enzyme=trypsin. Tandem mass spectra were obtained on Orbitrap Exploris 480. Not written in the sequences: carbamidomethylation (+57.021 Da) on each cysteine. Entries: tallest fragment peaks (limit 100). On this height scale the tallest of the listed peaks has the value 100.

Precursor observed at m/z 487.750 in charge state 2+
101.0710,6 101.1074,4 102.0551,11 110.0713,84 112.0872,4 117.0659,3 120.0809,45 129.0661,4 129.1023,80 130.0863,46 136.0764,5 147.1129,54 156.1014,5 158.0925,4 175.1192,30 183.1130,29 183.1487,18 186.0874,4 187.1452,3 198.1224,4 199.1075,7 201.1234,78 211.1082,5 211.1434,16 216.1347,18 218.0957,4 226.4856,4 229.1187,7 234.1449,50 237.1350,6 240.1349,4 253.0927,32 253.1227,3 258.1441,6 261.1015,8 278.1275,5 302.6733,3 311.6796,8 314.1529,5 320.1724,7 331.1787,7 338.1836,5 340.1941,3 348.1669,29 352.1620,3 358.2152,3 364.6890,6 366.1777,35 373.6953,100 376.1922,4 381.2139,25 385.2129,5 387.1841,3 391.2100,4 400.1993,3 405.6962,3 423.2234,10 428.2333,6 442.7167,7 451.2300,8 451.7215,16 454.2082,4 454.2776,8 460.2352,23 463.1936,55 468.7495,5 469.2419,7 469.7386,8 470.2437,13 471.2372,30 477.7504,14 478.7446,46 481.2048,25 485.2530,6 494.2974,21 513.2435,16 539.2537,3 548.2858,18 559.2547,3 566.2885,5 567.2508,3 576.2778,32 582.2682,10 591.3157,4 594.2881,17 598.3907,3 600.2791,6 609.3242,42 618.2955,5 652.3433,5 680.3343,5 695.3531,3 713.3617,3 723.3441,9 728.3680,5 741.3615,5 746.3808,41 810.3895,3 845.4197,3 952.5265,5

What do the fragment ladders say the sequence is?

Precursor (2+) at m/z 487.750: neutral mass 973.485 Da.

Take water plus a proton (19.018) as the start and read the y series from the C-terminus:
y1 147.1129: +128.0951 = K
y2 234.1449: +87.0320 = S
y3 381.2139: +147.0690 = F
y4 494.2974: +113.0835 = L/I
y5 609.3242: +115.0268 = D
y6 746.3808: +137.0566 = H
Subtract the last y ion from the whole peptide (MH+): 228.11 = possibly D + L/I, or E + V, or M + P (order not shown)

b ladder, starting at 1.007 for a proton, read from the N-terminus:
b2 229.1187: +228.1114 = possibly D + L/I, or E + V, or M + P (order not shown)
b3 366.1777: +137.0590 = H
b4 481.2048: +115.0271 = D
b5 594.2881: +113.0833 = L/I
b6 741.3615: +147.0734 = F
(MH+ - H2O) less the final b ion: 215.12 = possibly K + S (order not shown)

These singly charged ions give only part of the sequence: [228.1114]HDLFSK. L stands for leucine or isoleucine, which have the same mass.

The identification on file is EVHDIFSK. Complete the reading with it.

The gap of 228.1114 is EV, calculated 228.111.
The whole peptide comes to 973.487 Da, against 973.485 measured.

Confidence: confident, 99%
Ion assignments: 373.6953 = y6++ | 110.0713 = immonium H | 129.1023 = y1-H2O+ | 201.1234 = a2+ | 463.1936 = b4-H2O+ | 147.1129 = y1+ | 234.1449 = y2+ | 478.7446 = parent-H2O++ | 130.0863 = y1-NH3+ | 120.0809 = immonium F | 609.3242 = y5+ | 746.3808 = y6+ | 366.1777 = b3+ | 576.2778 = b5-H2O+ | 253.0927 = internal HD | 348.1669 = b3-H2O+ | 381.2139 = y3+ | 481.2048 = b4+ | 494.2974 = y4+ | 216.1347 = y2-H2O+ | 594.2881 = b5+ | 513.2435 = internal HDIF | 102.0551 = a1+ | 723.3441 = b6-H2O+ | 229.1187 = b2+ | 364.6890 = y6-H2O++ | 237.1350 = internal VH | 728.3680 = y6-H2O+ | 741.3615 = b6+ | 338.1836 = a3+ | 211.1082 = b2-H2O+ | 101.1074 = immonium K | 591.3157 = y5-H2O+ | 352.1620 = internal VHD | 713.3617 = a6+ | 405.6962 = b7-H2O++